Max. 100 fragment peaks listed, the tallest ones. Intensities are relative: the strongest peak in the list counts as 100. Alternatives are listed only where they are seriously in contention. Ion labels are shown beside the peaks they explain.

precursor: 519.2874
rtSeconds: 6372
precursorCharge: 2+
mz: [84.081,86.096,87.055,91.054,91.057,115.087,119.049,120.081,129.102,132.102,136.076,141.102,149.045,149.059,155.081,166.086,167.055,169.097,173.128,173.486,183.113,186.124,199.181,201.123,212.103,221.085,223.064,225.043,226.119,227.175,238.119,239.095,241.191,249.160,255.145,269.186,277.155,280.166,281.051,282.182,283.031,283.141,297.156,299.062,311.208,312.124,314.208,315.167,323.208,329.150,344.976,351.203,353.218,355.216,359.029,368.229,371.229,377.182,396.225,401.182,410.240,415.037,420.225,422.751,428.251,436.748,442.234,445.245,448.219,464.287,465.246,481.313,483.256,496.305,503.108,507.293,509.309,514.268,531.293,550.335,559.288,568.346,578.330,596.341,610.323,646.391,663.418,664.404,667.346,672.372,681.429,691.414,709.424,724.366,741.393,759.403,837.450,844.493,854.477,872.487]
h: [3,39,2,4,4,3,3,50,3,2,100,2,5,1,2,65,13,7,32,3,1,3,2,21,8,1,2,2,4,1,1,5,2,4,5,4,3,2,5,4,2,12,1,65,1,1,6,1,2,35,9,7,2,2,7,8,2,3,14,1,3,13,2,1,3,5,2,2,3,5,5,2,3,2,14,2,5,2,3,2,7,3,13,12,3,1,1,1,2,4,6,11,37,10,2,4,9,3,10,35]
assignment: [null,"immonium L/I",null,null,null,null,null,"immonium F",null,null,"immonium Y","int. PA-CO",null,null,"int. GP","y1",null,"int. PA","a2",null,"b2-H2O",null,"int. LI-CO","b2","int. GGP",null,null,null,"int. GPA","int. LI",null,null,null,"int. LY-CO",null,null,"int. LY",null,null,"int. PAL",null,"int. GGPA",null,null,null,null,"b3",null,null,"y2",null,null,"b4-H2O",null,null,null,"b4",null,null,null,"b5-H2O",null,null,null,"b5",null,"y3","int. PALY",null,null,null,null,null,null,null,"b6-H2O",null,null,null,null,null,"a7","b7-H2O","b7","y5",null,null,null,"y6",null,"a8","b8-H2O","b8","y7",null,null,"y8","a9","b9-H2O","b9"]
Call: SLIGGPALYF (confidence 99%)
Elemental formula: C51H76N10O13
Mass error: +0.9 ppm
Share of listed intensity explained: 66%
Protein match: Chemerin-like receptor 2 (CMKLR2, P46091)
Residues the ladder does not order: S1-L2, P6-A7

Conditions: Source organism: Homo sapiens. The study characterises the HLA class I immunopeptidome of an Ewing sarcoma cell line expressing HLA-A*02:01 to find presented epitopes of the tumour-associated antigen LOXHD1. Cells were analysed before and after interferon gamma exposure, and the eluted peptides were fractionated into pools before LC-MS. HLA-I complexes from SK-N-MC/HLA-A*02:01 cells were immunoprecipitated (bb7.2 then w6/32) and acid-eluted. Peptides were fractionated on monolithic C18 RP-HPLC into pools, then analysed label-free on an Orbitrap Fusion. Sample conditions: run type: fraction series; strain: SK-N-MC expressing HLA-A*02:01; material: cells; health: Ewing sarcoma; treatment: interferon gamma; dose: 100 IU/mL; time: 24 h; extract: HLA class I peptides (bb7.2 immunoprecipitation); fraction: 7. These are peptides measured without any protease digest. How were the spectra acquired? On Orbitrap Fusion, using HCD.